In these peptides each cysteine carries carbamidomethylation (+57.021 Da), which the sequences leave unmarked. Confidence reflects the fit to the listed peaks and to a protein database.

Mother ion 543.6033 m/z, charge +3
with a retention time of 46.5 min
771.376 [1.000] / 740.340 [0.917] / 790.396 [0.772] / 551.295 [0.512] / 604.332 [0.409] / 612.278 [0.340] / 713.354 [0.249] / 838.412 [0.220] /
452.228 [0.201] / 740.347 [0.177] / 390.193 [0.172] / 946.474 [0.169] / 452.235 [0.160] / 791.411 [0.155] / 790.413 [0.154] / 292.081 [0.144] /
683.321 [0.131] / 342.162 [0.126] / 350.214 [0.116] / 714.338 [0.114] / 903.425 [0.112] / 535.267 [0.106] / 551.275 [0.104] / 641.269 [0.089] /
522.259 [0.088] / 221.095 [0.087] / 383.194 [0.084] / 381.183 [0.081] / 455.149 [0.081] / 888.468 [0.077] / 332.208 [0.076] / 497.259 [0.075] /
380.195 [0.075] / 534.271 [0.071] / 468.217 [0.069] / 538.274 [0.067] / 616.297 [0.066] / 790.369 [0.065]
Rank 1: HLVM[Oxidation]DAGVGETLEGGK
Reliability: 0.99
PTMs: oxidation on M4
Elemental formula: C68H113N19O25S
Theoretical neutral mass: 1627.7876 Da
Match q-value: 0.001
Neutral mass: 1627.788 Da
Peak identities:
771.376 [1.000] [?] / 740.340 [0.917] [b7] / 790.396 [0.772] [y8] / 551.295 [0.512] [?] / 604.332 [0.409] [y6] / 612.278 [0.340] [b5] / 713.354 [0.249] [?] / 838.412 [0.220] [?] /
452.228 [0.201] [?] / 740.347 [0.177] [?] / 390.193 [0.172] [y4] / 946.474 [0.169] [y10] / 452.235 [0.160] [?] / 791.411 [0.155] [?] / 790.413 [0.154] [?] / 292.081 [0.144] [?] /
683.321 [0.131] [b6] / 342.162 [0.126] [b6²⁺] / 350.214 [0.116] [b3] / 714.338 [0.114] [?] / 903.425 [0.112] [?] / 535.267 [0.106] [?] / 551.275 [0.104] [?] / 641.269 [0.089] [?] /
522.259 [0.088] [?] / 221.095 [0.087] [?] / 383.194 [0.084] [?] / 381.183 [0.081] [?] / 455.149 [0.081] [?] / 888.468 [0.077] [?] / 332.208 [0.076] [b3-H2O] / 497.259 [0.075] [b4] /
380.195 [0.075] [?] / 534.271 [0.071] [?] / 468.217 [0.069] [?] / 538.274 [0.067] [?] / 616.297 [0.066] [?] / 790.369 [0.065] [?]

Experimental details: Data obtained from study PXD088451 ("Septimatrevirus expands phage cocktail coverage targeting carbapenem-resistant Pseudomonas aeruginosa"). The digestion used trypsin. Spectrometer: timsTOF HT.